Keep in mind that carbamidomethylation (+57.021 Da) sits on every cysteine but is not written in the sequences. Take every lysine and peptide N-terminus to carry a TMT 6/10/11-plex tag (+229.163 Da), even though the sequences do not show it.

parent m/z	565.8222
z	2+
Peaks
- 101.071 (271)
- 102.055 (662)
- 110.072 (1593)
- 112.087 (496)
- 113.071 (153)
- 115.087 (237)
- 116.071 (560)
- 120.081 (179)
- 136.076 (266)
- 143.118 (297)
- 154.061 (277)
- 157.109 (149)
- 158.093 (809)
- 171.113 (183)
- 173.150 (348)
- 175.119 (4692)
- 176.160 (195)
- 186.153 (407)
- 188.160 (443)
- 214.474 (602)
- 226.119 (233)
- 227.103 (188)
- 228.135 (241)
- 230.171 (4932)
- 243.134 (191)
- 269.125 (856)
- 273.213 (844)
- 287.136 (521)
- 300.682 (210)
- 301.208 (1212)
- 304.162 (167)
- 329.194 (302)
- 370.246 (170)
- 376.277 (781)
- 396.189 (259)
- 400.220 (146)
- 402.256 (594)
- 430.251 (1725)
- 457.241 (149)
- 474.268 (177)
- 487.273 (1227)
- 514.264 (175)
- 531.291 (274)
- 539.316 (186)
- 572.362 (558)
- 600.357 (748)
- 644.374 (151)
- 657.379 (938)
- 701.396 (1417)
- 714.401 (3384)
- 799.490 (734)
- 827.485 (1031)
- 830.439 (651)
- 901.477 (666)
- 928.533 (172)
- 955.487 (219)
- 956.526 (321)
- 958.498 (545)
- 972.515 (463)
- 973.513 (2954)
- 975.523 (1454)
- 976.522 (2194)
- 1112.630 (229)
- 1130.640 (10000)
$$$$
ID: AEGLGGLER
Confidence: high
Theoretical neutral mass: 1129.6294 Da
Bond coverage: 8 of 8
Source protein: N-lysine methyltransferase SMYD2 (SMYD2, Q9NRG4)
Protein positions: 3-11
Species: Homo sapiens
Neutral mass: 1129.630 Da
Residues the ladder does not order: none
Annotation: immonium E 102.055 | immonium R-NH3 112.087 | y1-H2O 157.109 | y1-NH3 158.093 | y1 175.119 | internal-GLG 228.135 | cleaved tag 230.171 | a1 273.213 | y2-NH3 287.136 | b1 301.208 | y2 304.162 | y3-NH3 400.220 | a2 402.256 | b2 430.251 | y4-NH3 457.241 | y4 474.268 | b3 487.273 | y5-NH3 514.264 | y5 531.291 | a4 572.362 | b4 600.357 | y6 644.374 | b5 657.379 | y7 701.396 | b6 714.401 | a7 799.490 | b7 827.485 | y8 830.439 | a8 928.533 | b8 956.526 | parent 1130.640

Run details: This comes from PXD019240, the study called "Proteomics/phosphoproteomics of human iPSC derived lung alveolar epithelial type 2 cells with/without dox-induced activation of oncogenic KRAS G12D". The sample material stems from Homo sapiens. The protein sample was treated with trypsin for digestion. The data come from Q Exactive HF-X. Multiply charged fragments may be listed at their singly charged m/z, since the data were charge-deconvoluted.